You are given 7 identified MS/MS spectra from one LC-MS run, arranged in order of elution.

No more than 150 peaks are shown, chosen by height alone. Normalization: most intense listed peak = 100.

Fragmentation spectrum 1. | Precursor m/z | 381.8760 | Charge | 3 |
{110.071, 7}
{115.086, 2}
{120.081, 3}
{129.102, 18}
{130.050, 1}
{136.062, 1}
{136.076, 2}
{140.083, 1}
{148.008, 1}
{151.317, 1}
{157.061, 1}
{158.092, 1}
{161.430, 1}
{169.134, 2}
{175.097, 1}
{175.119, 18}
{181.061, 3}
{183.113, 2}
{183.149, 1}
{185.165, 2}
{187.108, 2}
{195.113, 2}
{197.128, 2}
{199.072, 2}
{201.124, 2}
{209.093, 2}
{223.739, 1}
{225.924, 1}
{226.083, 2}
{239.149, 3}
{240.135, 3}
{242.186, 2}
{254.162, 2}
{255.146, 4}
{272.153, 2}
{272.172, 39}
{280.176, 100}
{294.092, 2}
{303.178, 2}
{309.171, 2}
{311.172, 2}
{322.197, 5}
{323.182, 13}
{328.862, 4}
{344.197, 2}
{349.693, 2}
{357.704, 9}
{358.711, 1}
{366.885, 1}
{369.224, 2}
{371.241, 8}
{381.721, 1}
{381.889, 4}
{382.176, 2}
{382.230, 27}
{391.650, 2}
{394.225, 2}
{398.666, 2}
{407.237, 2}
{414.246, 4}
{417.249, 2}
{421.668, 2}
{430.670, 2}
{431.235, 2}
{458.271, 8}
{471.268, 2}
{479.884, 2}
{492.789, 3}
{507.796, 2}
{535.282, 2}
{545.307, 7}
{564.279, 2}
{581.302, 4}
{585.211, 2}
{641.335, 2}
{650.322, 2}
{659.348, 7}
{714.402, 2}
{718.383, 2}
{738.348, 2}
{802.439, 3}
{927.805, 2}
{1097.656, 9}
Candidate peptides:
1) ENIKNSSVPR 99%
Formula: C47H82N16O17 | From protein: Geminin (GMNN, O75496) | Protein positions: 14-23
Marked peaks: [(158.092, "y1-NH3"), (175.119, "y1"), (226.083, "b2-H2O"), (254.162, "y2-H2O"), (255.146, "y2-NH3"), (272.172, "y2"), (371.241, "y3"), (394.225, "y7 2+"), (458.271, "y4"), (545.307, "y5"), (581.302, "b5-H2O"), (641.335, "y6-H2O"), (659.348, "y6")]

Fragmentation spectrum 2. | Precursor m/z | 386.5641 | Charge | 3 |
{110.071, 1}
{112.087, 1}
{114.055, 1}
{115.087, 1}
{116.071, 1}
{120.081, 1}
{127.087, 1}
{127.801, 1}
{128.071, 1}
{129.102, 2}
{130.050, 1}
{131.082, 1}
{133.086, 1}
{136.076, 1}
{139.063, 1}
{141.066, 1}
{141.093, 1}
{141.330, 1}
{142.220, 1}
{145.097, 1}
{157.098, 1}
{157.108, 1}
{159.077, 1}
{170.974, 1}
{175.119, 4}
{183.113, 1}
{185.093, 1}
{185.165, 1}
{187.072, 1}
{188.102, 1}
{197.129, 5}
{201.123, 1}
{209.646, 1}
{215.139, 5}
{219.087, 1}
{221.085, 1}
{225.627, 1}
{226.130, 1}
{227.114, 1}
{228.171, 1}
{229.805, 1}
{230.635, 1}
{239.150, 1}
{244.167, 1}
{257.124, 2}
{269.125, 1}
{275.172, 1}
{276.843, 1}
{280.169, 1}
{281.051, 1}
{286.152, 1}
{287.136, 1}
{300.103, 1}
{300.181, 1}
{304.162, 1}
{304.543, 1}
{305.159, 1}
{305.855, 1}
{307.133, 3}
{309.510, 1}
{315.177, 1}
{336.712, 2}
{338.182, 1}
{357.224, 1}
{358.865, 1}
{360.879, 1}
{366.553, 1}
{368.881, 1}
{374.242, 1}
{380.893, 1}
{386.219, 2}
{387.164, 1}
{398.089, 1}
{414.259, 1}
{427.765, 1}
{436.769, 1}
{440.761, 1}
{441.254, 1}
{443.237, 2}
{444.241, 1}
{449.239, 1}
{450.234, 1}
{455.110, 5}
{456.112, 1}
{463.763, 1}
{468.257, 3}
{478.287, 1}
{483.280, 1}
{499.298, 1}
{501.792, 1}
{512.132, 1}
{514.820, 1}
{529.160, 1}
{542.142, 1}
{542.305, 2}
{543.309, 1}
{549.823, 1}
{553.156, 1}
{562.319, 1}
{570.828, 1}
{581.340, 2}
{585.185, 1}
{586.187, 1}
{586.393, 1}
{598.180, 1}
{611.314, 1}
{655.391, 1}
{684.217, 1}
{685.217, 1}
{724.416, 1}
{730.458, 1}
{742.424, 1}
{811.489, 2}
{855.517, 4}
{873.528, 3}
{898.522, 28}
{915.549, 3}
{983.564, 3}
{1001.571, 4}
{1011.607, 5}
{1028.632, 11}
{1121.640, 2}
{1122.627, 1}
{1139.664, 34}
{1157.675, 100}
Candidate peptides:
1) EISRLVRER 99%
Formula: C48H88N18O15 | From protein: Transcription factor Maf (MAF, O75444) | Protein positions: 333-341
Marked peaks: [(112.087, "R-NH3 immonium"), (157.108, "y1-H2O"), (175.119, "y1"), (215.139, "a2"), (230.635, "y3 2+"), (276.843, "y6 3+"), (280.169, "y4 2+"), (286.152, "y2-H2O"), (287.136, "y2-NH3"), (300.181, "b5 2+"), (304.162, "y2"), (305.855, "y7 3+"), (336.712, "y5 2+"), (357.224, "ISR internal"), (427.765, "b7 2+"), (443.237, "y3-NH3"), (444.241, "y3-NH3 iso1"), (468.257, "b4-H2O"), (483.280, "b8-H2O 2+"), (514.820, "y8 2+"), (542.305, "y4-NH3"), (543.309, "y4-NH3 iso1"), (581.340, "b5-H2O"), (655.391, "y5-NH3"), (811.489, "y6-NH3"), (898.522, "y7-NH3"), (915.549, "y7"), (983.564, "b8"), (1011.607, "y8-NH3"), (1028.632, "y8"), (1157.675, "precursor")]

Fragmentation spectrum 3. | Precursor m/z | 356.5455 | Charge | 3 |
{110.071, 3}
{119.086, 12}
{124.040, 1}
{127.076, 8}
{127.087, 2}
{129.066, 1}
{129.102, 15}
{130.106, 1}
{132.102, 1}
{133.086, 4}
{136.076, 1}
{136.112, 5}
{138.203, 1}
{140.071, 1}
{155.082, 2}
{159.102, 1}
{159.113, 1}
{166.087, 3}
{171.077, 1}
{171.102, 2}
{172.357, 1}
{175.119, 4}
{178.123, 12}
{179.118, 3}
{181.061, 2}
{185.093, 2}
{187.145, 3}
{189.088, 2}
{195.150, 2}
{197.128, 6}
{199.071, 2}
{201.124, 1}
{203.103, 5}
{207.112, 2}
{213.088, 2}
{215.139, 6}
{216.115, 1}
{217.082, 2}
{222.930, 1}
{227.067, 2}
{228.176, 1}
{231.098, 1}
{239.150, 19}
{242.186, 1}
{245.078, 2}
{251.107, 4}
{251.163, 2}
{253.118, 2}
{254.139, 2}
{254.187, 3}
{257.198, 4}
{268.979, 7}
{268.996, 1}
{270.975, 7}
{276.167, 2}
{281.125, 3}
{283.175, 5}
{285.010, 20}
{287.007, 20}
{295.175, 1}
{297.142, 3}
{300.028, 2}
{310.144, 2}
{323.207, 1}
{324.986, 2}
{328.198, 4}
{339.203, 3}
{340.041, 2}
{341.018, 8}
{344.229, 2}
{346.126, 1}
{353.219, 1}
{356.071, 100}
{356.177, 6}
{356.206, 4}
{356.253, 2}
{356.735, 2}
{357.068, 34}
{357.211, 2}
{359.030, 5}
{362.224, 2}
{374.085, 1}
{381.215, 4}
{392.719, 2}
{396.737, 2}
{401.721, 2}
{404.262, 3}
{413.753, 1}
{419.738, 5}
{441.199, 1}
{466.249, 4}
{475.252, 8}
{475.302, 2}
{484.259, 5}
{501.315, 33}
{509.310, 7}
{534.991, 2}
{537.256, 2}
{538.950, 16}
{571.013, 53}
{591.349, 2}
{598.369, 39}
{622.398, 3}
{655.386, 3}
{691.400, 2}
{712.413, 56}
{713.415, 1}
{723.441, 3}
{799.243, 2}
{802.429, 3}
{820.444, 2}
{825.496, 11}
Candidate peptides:
1) ELIGGPPKTR 99%
Formula: C47H82N14O14 | From protein: Thrombospondin-2 (THBS2, P35442) | Protein positions: 306-315
Marked peaks: [(175.119, "y1"), (215.139, "a2"), (251.163, "y4 2+"), (276.167, "y2"), (323.207, "PPK internal"), (328.198, "y6 2+"), (396.737, "b8 2+"), (404.262, "y3"), (501.315, "y4"), (598.369, "y5"), (655.386, "y6"), (712.413, "y7"), (713.415, "y7 iso1"), (825.496, "y8")]
Likely interfering peptide: TEDTIKKSF [z=3] - y1 166.087, b2 231.098, y2 253.118, b3 346.126, y3 381.215, y4 509.310, y5 622.398, y6 723.441

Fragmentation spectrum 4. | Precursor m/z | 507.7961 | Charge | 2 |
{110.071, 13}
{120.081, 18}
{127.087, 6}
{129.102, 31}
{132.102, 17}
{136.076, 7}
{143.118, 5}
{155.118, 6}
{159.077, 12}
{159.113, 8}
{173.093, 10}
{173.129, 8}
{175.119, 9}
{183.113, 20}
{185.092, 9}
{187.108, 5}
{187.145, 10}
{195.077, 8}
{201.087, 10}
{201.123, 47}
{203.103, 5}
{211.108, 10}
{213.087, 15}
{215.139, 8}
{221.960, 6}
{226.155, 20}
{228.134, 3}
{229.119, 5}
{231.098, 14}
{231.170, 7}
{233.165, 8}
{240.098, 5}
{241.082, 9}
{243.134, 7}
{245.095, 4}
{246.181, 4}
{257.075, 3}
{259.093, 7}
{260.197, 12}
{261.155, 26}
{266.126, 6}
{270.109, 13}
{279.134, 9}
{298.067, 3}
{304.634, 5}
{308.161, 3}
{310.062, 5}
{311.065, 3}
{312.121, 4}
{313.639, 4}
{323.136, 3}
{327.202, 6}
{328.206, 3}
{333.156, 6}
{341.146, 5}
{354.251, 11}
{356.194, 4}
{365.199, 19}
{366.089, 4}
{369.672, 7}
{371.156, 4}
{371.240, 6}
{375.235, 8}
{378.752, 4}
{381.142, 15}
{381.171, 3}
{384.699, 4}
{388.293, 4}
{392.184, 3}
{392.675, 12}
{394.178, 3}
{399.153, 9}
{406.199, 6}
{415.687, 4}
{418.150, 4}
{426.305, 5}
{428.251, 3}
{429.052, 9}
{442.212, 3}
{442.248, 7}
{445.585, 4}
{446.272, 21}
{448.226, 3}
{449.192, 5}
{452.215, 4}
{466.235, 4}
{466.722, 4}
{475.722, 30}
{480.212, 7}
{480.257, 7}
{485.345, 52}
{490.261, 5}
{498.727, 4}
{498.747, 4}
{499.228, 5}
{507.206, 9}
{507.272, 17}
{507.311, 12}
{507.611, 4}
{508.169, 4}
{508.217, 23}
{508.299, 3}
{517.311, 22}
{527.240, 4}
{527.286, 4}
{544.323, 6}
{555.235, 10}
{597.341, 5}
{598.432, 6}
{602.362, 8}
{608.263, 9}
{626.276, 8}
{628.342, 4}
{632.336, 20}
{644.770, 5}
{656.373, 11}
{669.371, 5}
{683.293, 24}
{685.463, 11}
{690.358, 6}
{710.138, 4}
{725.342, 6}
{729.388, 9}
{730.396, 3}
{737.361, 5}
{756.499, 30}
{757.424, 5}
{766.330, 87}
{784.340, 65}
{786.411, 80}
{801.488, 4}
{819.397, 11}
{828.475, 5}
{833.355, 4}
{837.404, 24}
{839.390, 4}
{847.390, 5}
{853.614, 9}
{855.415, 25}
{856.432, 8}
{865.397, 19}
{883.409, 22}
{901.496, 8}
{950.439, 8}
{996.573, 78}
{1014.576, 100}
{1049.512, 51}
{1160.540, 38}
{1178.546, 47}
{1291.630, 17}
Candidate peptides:
1) EEASIPKKL 90%
Formula: C45H79N11O15 | From protein: Dual specificity protein phosphatase 16 (DUSP16, Q9BY84) | Protein positions: 463-471
Marked peaks: [(132.102, "y1"), (231.098, "a2"), (241.082, "b2-H2O"), (259.093, "b2"), (260.197, "y2"), (312.121, "b3-H2O"), (378.752, "y7 2+"), (388.293, "y3"), (399.153, "b4-H2O"), (442.248, "b8 2+"), (485.345, "y4"), (598.432, "y5"), (685.463, "y6"), (756.499, "y7")]

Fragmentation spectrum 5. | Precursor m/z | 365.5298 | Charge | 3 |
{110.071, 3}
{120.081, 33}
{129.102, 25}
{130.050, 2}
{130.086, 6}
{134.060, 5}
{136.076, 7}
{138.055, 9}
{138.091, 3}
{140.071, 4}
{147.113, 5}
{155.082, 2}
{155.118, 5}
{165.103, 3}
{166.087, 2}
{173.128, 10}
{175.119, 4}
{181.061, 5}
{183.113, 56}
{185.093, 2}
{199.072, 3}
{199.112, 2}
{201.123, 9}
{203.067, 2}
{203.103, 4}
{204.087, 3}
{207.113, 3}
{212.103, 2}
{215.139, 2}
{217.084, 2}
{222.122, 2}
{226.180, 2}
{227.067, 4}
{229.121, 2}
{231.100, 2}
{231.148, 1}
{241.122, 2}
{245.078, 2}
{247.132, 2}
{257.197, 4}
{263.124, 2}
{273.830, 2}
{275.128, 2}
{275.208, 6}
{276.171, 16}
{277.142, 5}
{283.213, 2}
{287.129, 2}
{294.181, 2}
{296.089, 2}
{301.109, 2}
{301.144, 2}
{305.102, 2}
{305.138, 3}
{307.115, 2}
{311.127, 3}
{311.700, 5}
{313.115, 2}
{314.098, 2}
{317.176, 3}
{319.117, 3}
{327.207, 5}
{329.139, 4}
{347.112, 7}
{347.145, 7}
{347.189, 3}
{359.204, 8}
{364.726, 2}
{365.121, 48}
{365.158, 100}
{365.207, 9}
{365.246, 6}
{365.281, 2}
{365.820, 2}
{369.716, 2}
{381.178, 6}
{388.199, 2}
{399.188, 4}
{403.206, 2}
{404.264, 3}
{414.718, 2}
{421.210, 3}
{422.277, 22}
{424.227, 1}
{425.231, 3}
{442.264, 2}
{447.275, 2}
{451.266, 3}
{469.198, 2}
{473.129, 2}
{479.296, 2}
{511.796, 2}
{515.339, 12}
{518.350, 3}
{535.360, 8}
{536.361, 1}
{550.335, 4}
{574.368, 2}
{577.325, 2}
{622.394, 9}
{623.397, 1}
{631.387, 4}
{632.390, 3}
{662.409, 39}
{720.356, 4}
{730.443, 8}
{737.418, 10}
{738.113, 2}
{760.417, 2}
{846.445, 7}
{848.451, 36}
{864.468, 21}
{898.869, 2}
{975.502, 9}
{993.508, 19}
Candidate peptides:
1) EVEDSIFKK 99%
Formula: C49H79N11O17 | From protein: 5'-3' exoribonuclease 2 (XRN2, Q9H0D6) | Protein positions: 398-406
Marked peaks: [(120.081, "F immonium"), (129.102, "y1-H2O"), (130.086, "y1-NH3"), (147.113, "y1"), (201.123, "a2"), (229.121, "b2"), (257.197, "y2-H2O"), (275.208, "y2"), (311.700, "y5 2+"), (404.264, "y3-H2O"), (422.277, "y3"), (535.360, "y4"), (536.361, "y4 iso1"), (622.394, "y5"), (623.397, "y5 iso1"), (737.418, "y6"), (848.451, "y7-H2O")]

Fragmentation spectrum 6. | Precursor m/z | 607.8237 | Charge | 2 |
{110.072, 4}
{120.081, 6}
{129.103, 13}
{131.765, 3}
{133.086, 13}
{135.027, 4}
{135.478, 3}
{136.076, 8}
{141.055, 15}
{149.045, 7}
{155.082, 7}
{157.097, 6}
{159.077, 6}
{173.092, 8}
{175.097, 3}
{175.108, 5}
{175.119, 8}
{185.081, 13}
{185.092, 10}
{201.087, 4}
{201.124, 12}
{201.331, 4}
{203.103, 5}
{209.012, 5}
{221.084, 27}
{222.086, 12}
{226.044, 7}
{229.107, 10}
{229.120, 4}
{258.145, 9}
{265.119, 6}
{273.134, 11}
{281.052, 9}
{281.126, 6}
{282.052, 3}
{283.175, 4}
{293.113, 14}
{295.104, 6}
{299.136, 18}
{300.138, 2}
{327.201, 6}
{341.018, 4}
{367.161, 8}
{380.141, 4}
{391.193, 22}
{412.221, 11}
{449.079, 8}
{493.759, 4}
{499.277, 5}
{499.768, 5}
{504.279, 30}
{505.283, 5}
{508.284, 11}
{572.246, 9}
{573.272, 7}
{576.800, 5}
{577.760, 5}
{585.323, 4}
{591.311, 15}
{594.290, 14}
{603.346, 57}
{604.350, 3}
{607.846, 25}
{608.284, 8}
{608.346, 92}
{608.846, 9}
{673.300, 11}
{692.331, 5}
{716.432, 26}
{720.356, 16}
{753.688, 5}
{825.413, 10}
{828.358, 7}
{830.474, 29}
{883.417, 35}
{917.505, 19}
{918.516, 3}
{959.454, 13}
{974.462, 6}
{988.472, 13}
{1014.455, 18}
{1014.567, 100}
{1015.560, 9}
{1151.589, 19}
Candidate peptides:
1) EAPSNLVISER 99%
Formula: C51H87N15O19 | From protein: Collagen alpha-1(XII) chain (COL12A1, Q99715) | Protein positions: 1386-1396
Marked peaks: [(173.092, "a2"), (175.119, "y1"), (201.087, "b2"), (281.126, "PSN-H2O internal"), (299.136, "PSN internal"), (300.138, "PSN internal iso1"), (327.201, "NLV internal"), (367.161, "b4-H2O"), (391.193, "y3"), (412.221, "PSNL internal"), (504.279, "y4"), (505.283, "y4 iso1"), (594.290, "b6-H2O"), (603.346, "y5"), (604.350, "y5 iso1"), (716.432, "y6"), (830.474, "y7"), (917.505, "y8"), (1014.567, "y9")]

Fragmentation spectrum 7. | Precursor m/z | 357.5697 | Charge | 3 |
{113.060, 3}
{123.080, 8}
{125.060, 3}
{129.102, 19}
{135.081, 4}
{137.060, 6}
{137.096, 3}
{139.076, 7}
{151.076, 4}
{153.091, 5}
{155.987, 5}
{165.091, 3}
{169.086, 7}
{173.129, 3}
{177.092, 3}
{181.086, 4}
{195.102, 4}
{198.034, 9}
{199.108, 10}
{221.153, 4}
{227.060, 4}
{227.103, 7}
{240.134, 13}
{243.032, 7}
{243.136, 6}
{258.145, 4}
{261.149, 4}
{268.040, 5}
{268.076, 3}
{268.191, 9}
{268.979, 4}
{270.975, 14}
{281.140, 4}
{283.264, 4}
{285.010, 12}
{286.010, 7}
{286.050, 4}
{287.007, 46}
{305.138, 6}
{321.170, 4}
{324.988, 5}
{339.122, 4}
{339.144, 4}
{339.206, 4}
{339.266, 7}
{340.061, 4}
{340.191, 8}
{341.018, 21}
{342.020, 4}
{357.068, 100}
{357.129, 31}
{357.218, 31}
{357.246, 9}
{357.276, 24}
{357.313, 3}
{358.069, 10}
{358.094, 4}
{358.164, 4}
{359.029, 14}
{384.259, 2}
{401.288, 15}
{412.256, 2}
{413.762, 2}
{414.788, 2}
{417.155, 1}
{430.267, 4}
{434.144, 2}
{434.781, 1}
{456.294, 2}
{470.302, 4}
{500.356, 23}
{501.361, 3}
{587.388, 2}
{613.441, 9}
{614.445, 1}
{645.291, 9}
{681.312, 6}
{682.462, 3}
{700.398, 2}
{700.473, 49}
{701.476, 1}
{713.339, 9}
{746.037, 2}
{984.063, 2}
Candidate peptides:
1) LEKSLVRLL 99%
Formula: C49H91N13O13 | From protein: Ribonuclease pancreatic (RNASE1, P07998) | Protein positions: 3-11
Marked peaks: [(243.136, "b2"), (384.259, "y3-NH3"), (401.288, "y3"), (413.762, "b7 2+"), (414.788, "y7 2+"), (456.294, "SLVR internal"), (470.302, "b8 2+"), (500.356, "y4"), (501.361, "y4 iso1"), (613.441, "y5"), (614.445, "y5 iso1"), (682.462, "y6-H2O"), (700.473, "y6"), (701.476, "y6 iso1")]

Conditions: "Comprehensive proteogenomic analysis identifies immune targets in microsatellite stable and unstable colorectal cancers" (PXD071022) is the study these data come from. Material from Homo sapiens was analysed. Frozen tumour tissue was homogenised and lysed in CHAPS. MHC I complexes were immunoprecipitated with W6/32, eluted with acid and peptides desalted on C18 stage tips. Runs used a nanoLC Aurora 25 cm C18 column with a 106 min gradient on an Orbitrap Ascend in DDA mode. Enzyme: none (no digestion step). Spectra were acquired on Orbitrap Ascend.